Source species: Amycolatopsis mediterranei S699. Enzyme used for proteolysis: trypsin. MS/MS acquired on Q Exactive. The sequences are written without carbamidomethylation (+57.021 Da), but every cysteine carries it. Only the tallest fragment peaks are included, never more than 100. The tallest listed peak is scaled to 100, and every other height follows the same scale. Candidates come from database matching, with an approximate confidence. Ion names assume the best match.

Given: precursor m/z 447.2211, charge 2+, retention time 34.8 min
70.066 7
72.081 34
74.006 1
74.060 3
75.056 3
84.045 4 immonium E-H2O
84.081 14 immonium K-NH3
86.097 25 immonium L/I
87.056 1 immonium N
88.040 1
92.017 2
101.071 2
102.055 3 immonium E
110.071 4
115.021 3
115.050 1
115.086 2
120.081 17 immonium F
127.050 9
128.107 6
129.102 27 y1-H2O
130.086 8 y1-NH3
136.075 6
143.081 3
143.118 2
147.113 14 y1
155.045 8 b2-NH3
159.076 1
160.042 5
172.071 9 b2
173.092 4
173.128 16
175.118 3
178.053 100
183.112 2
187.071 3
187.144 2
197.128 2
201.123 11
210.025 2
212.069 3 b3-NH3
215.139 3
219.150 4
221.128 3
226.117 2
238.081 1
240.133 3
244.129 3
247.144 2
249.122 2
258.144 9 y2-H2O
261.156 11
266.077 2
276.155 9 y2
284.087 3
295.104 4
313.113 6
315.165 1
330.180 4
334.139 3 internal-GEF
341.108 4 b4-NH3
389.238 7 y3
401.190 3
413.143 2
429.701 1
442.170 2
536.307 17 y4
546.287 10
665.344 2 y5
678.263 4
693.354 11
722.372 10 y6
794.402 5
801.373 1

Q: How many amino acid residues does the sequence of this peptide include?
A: The peptide is 8 residues long.

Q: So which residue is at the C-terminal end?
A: K, lysine.

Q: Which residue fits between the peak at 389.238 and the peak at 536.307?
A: Gap: 147.069 | Match: phenylalanine (F) | Residue mass: 147.068

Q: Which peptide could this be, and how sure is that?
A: GNGEFLEK
Estimated confidence: 0.99
Alternative assignments: none in contention

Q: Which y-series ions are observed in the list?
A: y1, y2, y3, y4, y5 and y6.

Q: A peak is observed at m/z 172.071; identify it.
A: It is b2 at m/z 172.071: the first 2 residues (GN), charge 1+.

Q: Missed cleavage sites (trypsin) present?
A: Missed cleavages: none.